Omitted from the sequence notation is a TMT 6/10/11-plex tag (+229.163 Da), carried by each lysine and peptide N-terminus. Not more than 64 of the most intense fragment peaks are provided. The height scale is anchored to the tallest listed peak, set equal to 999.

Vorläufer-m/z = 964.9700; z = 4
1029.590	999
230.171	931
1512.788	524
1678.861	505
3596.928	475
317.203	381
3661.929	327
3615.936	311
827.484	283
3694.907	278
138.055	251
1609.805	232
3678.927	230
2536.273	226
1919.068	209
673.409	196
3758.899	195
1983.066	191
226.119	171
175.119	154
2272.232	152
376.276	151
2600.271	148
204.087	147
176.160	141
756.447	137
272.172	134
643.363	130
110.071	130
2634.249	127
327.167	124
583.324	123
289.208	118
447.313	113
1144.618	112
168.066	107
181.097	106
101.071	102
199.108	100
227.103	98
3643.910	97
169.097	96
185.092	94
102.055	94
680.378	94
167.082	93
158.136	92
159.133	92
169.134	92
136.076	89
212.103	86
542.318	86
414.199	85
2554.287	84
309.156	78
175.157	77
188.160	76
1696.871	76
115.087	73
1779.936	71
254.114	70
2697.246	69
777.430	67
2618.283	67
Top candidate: SPQTLAPVGEDAM[+15.9949]KT[+79.9663]PS[+79.9663]PAAEDAREPEAK
Assignment confidence: 0.90
Next best: nothing close
Mods: oxidation on M13, phosphorylation on T15 and phosphorylation on S17
Formula: C150[13C]12H267N38[15N]3O60P2S
Explained intensity: 45%
Bonds covered: 11 of 28
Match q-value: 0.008
Protein: Symplekin (SYMPK, Q92797)
Position in protein: 1243-1271
Species: Homo sapiens
Order taken from the database: P2-Q3, P7-S17, P18-E21, A23-E25, P26-E27
Peaks accounted for: 101.071 (imm(Q)), 102.055 (imm(E)), 230.171 (cleaved tag), 289.208 (a1), 309.156 (internal PQT-H2O), 317.203 (b1), 327.167 (internal PQT), 376.276 (y1), 447.313 (y2), 542.318 (b3), 643.363 (b4), 673.409 (y4), 756.447 (b5), 827.484 (b6), 1029.590 (y7), 1144.618 (y8), 1512.788 (y12), 1678.861 (y14-H3PO4), 1983.066 (b15-H3PO4)

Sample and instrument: Sample from Homo sapiens. Digest: trypsin. The data come from Q Exactive HF-X. Fragments with a clear isotope pattern were recalculated as singly charged ions.